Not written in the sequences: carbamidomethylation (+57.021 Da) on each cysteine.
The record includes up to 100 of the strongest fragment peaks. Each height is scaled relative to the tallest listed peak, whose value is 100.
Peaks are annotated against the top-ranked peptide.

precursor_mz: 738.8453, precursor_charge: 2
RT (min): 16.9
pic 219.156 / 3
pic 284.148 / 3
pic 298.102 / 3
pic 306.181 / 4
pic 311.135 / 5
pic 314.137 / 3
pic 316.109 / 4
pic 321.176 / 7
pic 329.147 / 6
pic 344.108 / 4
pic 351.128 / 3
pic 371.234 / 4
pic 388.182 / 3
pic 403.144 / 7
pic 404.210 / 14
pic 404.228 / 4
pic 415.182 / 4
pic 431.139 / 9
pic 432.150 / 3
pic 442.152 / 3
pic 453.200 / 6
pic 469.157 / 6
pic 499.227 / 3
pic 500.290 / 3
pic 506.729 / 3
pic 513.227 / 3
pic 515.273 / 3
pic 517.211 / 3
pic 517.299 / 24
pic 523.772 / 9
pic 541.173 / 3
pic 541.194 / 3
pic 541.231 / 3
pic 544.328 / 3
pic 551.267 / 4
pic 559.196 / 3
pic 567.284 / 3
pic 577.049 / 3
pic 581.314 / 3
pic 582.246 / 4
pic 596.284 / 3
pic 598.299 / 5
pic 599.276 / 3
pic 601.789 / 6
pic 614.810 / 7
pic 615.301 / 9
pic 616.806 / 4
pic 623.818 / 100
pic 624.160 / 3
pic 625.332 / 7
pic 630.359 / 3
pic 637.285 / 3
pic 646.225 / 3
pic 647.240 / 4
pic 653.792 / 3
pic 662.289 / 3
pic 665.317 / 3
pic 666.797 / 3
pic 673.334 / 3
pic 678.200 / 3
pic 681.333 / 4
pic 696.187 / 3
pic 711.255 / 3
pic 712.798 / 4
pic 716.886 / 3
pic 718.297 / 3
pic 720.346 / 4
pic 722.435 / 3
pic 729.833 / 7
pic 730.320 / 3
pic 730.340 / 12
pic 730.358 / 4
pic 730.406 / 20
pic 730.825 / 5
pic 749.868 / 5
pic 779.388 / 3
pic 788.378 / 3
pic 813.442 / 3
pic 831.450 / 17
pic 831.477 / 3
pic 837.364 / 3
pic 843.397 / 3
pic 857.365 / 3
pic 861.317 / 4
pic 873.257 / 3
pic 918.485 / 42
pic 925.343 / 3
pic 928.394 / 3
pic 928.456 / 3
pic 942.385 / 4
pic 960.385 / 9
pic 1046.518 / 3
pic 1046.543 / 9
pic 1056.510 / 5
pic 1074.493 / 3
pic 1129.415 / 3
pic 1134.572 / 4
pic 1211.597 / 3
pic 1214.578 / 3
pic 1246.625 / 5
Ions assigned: y12^2 (623.818), y9 (918.485), y5 (517.299), y7 (730.406), y8 (831.450), y4 (404.210), p-17^2 (730.340), b9 (960.385), y10 (1046.543), b4 (431.139), y12-17^2 (615.301), y10^2 (523.772), p-18^2 (729.833), y12-18^2 (614.810), a4 (403.144), y12 (1246.625), b9-18 (942.385), a3 (316.109), y13^2 (681.333), b8 (861.317), b3 (344.108), y8-18 (813.442), y11^2 (567.284), b5-18 (541.194), b5 (559.196), b6 (646.225)
Putative IDs:
* DDP[Oxidation]SQSTNVLGEAK (highly likely, 90%)
Molecular formula: C59H97N17O27
Calculated mass: 1475.6740 Da
Share of listed intensity explained: 56%
Protein match: Immunoglobulin G-binding protein A (spa, P38507)
Residues whose order the peaks leave open: G11-K14

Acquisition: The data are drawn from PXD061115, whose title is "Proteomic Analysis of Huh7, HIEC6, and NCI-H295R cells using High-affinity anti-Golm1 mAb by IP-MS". Sample from Homo sapiens. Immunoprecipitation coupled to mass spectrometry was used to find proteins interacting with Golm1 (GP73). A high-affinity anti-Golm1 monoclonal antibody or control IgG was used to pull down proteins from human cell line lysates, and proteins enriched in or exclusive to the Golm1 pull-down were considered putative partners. Conditions of this sample: strain: NCI-H295R; treatment: anti-Golm1 (GP73) antibody pull-down; extract: immunoprecipitation. The protease here was trypsin. Mass spectrometer used: Bruker Daltonics timsTOF series.